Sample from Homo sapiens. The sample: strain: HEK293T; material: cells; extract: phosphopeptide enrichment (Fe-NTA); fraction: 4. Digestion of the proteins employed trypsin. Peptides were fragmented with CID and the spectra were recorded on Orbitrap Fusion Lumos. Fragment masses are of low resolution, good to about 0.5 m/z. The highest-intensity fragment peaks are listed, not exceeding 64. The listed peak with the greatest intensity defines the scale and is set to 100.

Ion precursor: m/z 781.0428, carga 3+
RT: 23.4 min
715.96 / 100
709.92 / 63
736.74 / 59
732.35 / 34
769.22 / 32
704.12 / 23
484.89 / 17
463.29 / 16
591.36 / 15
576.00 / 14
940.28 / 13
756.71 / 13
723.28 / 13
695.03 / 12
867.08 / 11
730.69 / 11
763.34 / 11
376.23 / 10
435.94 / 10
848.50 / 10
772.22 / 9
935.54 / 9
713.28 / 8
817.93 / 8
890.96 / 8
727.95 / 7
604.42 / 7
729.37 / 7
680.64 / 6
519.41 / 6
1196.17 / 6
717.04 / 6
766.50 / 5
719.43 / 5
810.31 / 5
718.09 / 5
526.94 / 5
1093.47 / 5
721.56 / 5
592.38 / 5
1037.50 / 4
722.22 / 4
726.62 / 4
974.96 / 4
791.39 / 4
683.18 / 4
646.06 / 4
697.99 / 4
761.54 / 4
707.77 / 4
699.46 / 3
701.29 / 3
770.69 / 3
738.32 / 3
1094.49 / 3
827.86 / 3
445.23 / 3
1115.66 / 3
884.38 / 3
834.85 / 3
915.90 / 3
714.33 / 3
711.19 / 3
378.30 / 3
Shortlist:
1) [TMT6plex]-RAQS[Phospho]TDS[Phospho]LGTSGSLQSK[TMT6plex]: uncertain, 60%
2) [TMT6plex]-RAQST[Phospho]DS[Phospho]LGTSGSLQSK[TMT6plex]: outside chance, 35%
Source protein: Rab GTPase-binding effector protein 1 (RABEP1, Q15276) | Residues: 404-420 | Observed mass: 2340.107 Da
Fragment annotation, taking the likeliest candidate:
| m/z | ion |
|---|---|
| 704.12 | b10++ |
| 484.89 | b6++ |
| 463.29 | y2+ |
| 591.36 | y3+ |
| 576.00 | b8-H3PO4++ |
| 940.28 | b15++ |
| 695.03 | b10-H2O++ |
| 867.08 | b14-H2O++ |
| 376.23 | y1+ |
| 435.94 | b6-H3PO4++ |
| 848.50 | y6+ |
| 935.54 | y7+ |
| 890.96 | b15-H3PO4++ |
| 592.38 | y3+ iso1 |
| 1037.50 | b7-H3PO4+ |
| 791.39 | y5+ |
| 378.30 | b5-H3PO4++ |